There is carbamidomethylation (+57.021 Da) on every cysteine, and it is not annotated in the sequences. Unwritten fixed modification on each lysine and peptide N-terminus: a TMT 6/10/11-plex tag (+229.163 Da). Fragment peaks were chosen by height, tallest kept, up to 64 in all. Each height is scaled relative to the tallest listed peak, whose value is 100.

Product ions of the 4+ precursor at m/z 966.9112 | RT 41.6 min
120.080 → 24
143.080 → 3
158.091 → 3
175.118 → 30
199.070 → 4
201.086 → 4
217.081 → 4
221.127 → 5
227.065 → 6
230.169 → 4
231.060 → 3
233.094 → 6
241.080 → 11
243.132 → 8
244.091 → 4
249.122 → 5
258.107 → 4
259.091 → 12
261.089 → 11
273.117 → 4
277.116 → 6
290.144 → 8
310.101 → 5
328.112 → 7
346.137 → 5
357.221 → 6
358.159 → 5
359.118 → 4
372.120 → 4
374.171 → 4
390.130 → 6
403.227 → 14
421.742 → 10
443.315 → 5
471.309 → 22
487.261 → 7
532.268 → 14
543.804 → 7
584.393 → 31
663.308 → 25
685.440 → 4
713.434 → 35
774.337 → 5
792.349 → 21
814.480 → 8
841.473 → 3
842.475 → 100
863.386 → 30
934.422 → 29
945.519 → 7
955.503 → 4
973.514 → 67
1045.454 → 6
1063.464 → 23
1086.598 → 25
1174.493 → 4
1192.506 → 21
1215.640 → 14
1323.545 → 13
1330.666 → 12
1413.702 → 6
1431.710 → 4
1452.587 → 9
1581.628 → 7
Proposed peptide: AGIIEEMLEDTFESMDDQEEMEEAAEMEIDR (99%)
Modified residues: only the fixed ones
Chemical formula: C156[13C]4H251N36[15N]O65S4
Share of listed intensity explained: 93%
Backbone bonds with an ion: 22 of 30
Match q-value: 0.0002
Observed mass: 3863.616 Da
Order not shown by the fragments: A1-I3, F12-Q18
Identified fragments: 120.080 is Imm-F | 143.080 is int(AA) | 158.091 is y1-NH3 | 175.118 is y1 | 199.070 is int(DT-H2O) | 201.086 is int(EA) | 217.081 is int(DT) | 221.127 is int(TF-CO) | 230.169 is tag ion | 231.060 is int(DD) | 233.094 is int(EM-CO) | 241.080 is int(EE-H2O) | 243.132 is int(IE) | 244.091 is int(DQ) | 249.122 is int(TF) | 258.107 is int(QE) | 259.091 is int(EE) | 261.089 is int(EM) | 273.117 is y2-NH3 | 277.116 is int(FE) | 290.144 is y2 | 358.159 is int(LED) | 359.118 is int(DDQ) | 372.120 is int(EEM-H2O) | 374.171 is int(EML) | 390.130 is int(EEM) | 403.227 is y3 | 443.315 is a3 | 471.309 is b3 | 532.268 is y4 | 584.393 is b4 | 663.308 is y5 | 685.440 is a5 | 713.434 is b5 | 774.337 is y6-H2O | 792.349 is y6 | 814.480 is a6 | 842.475 is b6 | 863.386 is y7 | 934.422 is y8 | 945.519 is a7 | 955.503 is b7-H2O | 973.514 is b7 | 1045.454 is y9-H2O | 1063.464 is y9 | 1086.598 is b8 | 1174.493 is y10-H2O | 1192.506 is y10 | 1215.640 is b9 | 1323.545 is y11 | 1330.666 is b10 | 1413.702 is b11-H2O | 1431.710 is b11 | 1452.587 is y12 | 1581.628 is y13

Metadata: Digest: trypsin. Fragment ions were generated by HCD.